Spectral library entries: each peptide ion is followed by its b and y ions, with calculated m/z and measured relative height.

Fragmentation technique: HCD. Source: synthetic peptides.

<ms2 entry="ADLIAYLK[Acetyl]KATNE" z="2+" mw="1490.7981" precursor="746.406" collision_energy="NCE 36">
<mass>148.060 187.071 262.103 300.155 363.151 413.239 484.277 562.283 647.340 732.389 760.424 845.473 1008.536 1079.573 1129.662</mass>
<ab>0.050 0.150 0.130 1.000 0.040 0.190 0.100 0.420 0.080 0.220 0.020 0.110 0.120 0.100 0.040</ab>
<ion>"y1" "b2" "y2" "b3" "y3" "b4" "b5" "y5" "b6" "y6" "b7" "y7" "y8" "y9" "b10"</ion>
</ms2>

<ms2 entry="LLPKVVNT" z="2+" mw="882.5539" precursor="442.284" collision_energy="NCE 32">
<mass>120.066 227.175 234.108 329.200 333.177 432.245 551.392 560.340 650.460 657.393 770.477</mass>
<ab>0.220 0.260 0.100 0.200 0.020 0.030 0.040 0.080 0.020 1.000 0.020</ab>
<ion>"y1" "b2" "y2" "y6(2+)" "y3" "y4" "b5" "y5" "b6" "y6" "y7"</ion>
</ms2>

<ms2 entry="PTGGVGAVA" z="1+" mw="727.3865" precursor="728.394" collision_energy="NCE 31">
<mass>199.108 256.129 313.151 412.219 469.241 540.278 639.346</mass>
<ab>0.170 0.190 0.680 0.830 0.140 1.000 0.630</ab>
<ion>"b2" "b3" "b4" "b5" "b6" "b7" "b8"</ion>
</ms2>

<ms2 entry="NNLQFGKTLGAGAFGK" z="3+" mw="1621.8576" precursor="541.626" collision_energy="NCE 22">
<mass>204.134 229.093 275.653 304.164 342.177 351.203 360.706 401.714 411.229 422.240 452.238 470.236 475.277 479.261 503.788 508.780 537.291 550.298 572.809 577.322 601.320 607.320 617.304 641.351 697.893 710.373 720.404 754.915 802.421 821.452 903.468 1016.552</mass>
<ab>0.010 0.390 0.010 0.060 0.230 0.030 0.050 0.020 0.050 0.040 0.130 0.070 0.030 0.170 0.190 0.110 0.040 0.120 0.050 0.510 0.010 1.000 0.070 0.730 0.870 0.030 0.100 0.150 0.020 0.050 0.150 0.030</ab>
<ion>"y2" "b2" "y6(2+)" "y7(2+)" "b3" "y3" "y8(2+)" "b7(2+)" "y9(2+)" "y4" "b8(2+)" "b4" "y10(2+)" "y5" "y11(2+)" "b9(2+)" "b10(2+)" "y6" "b11(2+)" "y12(2+)" "b12(2+)" "y7" "b5" "y13(2+)" "y14(2+)" "b14(2+)" "y8" "y15(2+)" "b7" "y9" "b8" "b9"</ion>
</ms2>

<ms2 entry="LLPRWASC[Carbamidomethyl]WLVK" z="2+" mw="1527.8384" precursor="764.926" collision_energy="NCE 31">
<mass>147.113 227.175 246.181 359.265 492.758 545.345 585.797 642.340 651.842 691.874 708.384 792.407 824.478 863.444 984.508 1049.524 1170.588 1283.672 1302.678 1382.740</mass>
<ab>0.943 0.229 0.714 0.200 0.114 0.086 0.486 0.171 0.571 0.057 0.086 0.143 0.086 0.057 0.714 0.114 0.886 1.000 0.229 0.571</ab>
<ion>"y1" "b2" "y2" "y3" "b8(2+)" "y4" "b9(2+)" "b10(2+)" "y10(2+)" "b11(2+)" "y11(2+)" "y6" "b7" "y7" "b8" "y8" "b9" "b10" "y10" "b11"</ion>
</ms2>

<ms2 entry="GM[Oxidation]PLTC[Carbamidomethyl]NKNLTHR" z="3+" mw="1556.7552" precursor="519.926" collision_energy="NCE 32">
<mass>175.119 205.064 312.178 413.226 521.764 526.310 572.288 628.830 640.353 677.356 768.448 882.490 1042.521 1143.569 1256.653</mass>
<ab>0.110 0.170 0.040 0.080 0.050 0.040 0.330 0.160 0.120 1.000 0.040 0.040 0.060 0.080 0.020</ab>
<ion>"y1" "b2" "y2" "y3" "y8(2+)" "y4" "y9(2+)" "y10(2+)" "y5" "y11(2+)" "y6" "y7" "y8" "y9" "y10"</ion>
</ms2>